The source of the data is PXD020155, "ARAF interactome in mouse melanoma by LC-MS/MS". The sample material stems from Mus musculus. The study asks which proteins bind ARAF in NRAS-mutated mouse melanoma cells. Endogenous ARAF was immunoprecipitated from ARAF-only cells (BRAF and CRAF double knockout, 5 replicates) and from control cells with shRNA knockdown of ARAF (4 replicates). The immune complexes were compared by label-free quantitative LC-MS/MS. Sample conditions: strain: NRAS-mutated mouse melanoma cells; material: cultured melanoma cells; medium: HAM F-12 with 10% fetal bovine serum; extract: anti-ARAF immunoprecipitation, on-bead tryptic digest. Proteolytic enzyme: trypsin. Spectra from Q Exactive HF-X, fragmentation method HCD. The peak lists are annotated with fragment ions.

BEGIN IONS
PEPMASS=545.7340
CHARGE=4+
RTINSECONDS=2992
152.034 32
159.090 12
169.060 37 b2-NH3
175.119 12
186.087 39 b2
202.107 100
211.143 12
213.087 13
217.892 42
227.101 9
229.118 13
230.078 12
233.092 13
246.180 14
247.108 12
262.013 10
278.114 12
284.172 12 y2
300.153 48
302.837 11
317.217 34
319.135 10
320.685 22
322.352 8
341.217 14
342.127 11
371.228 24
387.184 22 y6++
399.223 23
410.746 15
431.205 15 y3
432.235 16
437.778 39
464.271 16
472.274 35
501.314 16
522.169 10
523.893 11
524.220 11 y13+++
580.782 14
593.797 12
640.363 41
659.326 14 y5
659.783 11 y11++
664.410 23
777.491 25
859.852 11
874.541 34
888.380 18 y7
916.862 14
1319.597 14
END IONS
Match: GQYNFDHPDAFDNDLM(+15.99)HK (0.90)
Modified residues: oxidation on M16
Precursor error: +0.2 ppm
Explained intensity: 17%
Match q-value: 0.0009